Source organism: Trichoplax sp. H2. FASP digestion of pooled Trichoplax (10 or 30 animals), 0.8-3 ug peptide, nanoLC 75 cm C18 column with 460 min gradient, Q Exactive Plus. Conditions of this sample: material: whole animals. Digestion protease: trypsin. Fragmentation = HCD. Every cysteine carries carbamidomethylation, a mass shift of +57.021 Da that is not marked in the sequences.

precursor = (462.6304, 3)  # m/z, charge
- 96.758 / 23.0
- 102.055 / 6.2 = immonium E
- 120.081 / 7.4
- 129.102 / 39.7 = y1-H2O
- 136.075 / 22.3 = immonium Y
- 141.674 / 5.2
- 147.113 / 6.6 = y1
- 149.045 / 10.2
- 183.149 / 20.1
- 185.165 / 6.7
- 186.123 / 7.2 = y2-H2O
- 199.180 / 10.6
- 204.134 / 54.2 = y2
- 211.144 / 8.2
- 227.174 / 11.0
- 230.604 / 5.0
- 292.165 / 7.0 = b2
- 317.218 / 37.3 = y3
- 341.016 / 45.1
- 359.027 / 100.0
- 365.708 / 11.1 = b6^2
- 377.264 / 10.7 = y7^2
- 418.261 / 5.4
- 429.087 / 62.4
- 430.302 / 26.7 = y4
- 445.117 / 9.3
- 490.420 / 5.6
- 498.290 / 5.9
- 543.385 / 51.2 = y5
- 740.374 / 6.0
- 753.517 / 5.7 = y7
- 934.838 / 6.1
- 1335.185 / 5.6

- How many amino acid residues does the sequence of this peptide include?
  It contains 12 residues.

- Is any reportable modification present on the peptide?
  No.

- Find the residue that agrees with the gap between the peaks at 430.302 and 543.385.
  They sit 113.083 apart, and that matches leucine or isoleucine (L/I) (residue mass 113.084).

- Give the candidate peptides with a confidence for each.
  YKVLEPILLLGK [0.99]

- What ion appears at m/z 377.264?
  What appears at m/z 377.264 is y7^2, namely the last 7 residues (PILLLGK), charge 2+.

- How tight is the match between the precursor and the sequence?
  Calc. m/z 462.6304, error 0.0 ppm.

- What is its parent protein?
  Small ribosomal subunit protein uS9 (TRIADDRAFT_35244, B3RL04, Trichoplax adhaerens), residues 44 to 55.

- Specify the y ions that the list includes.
  y1, y2, y3, y4, y5 and y7.